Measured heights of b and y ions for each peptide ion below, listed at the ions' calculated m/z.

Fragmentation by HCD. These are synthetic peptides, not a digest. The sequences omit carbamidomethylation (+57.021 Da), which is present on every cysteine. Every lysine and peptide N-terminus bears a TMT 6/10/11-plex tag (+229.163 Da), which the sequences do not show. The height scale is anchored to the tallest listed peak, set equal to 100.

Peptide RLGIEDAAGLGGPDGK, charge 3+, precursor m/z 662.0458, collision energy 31
(323.192 : 86) (y4^2),
(351.703 : 30) (y5^2),
(376.276 : 12) (y1),
(380.214 : 12) (y6^2),
(386.271 : 3) (b1),
(399.755 : 11) (b5^2),
(433.297 : 77) (y2),
(436.756 : 7) (y7^2),
(457.269 : 99) (b6^2),
(465.266 : 4) (y8^2),
(492.787 : 21) (b7^2),
(500.785 : 3) (y9^2),
(528.306 : 34) (b8^2),
(536.303 : 1) (y10^2),
(548.324 : 37) (y3),
(556.817 : 90) (b9^2),
(613.359 : 79) (b10^2),
(641.869 : 69) (b11^2),
(645.377 : 60) (y4),
(670.380 : 71) (b12^2),
(702.398 : 41) (y5),
(718.907 : 3) (b13^2),
(759.420 : 100) (y6),
(776.420 : 36) (b14^2),
(798.503 : 3) (b5),
(804.931 : 3) (b15^2),
(872.504 : 8) (y7),
(913.530 : 23) (b6),
(929.525 : 18) (y8),
(984.568 : 7) (b7),
(1000.562 : 5) (y9),
(1055.605 : 14) (b8),
(1071.600 : 22) (y10),
(1112.626 : 34) (b9),
(1186.627 : 3) (y11),
(1225.710 : 18) (b10),
(1282.732 : 18) (b11),
(1339.753 : 19) (b12)

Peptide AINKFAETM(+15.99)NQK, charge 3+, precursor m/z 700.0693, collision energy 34
(301.207 : 36) (b1),
(376.276 : 36) (y1),
(414.291 : 21) (b2),
(443.300 : 29) (b4^2),
(504.334 : 21) (y2),
(516.834 : 43) (b5^2),
(528.334 : 14) (b3),
(552.352 : 71) (b6^2),
(616.874 : 100) (b7^2),
(618.377 : 36) (y3),
(667.398 : 57) (b8^2),
(740.915 : 14) (b9^2),
(842.958 : 7) (y10^2),
(861.966 : 7) (b11^2),
(866.460 : 14) (y5)

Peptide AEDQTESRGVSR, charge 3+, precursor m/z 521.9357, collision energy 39
(175.119 : 60) (y1),
(262.151 : 10) (y2),
(301.207 : 10) (b1),
(331.191 : 80) (y6^2),
(418.241 : 40) (y4),
(430.250 : 20) (b2),
(510.265 : 100) (y9^2),
(545.277 : 100) (b3),
(567.779 : 10) (y10^2),
(673.335 : 30) (b4),
(695.344 : 30) (b11^2),
(774.383 : 20) (b5),
(903.426 : 10) (b6)

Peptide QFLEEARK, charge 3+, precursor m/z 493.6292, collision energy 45
(120.081 : 36) (immonium F),
(266.692 : 2) (y2^2),
(302.211 : 31) (y3^2),
(358.229 : 100) (b1),
(366.732 : 10) (y4^2),
(376.276 : 69) (y1),
(487.795 : 3) (y6^2),
(505.297 : 83) (b2),
(552.306 : 1) (b7^2),
(603.414 : 4) (y3),
(618.381 : 32) (b3),
(732.457 : 2) (y4),
(747.424 : 29) (b4),
(861.499 : 4) (y5),
(876.466 : 14) (b5),
(947.504 : 9) (b6),
(974.583 : 3) (y6),
(1121.652 : 7) (y7)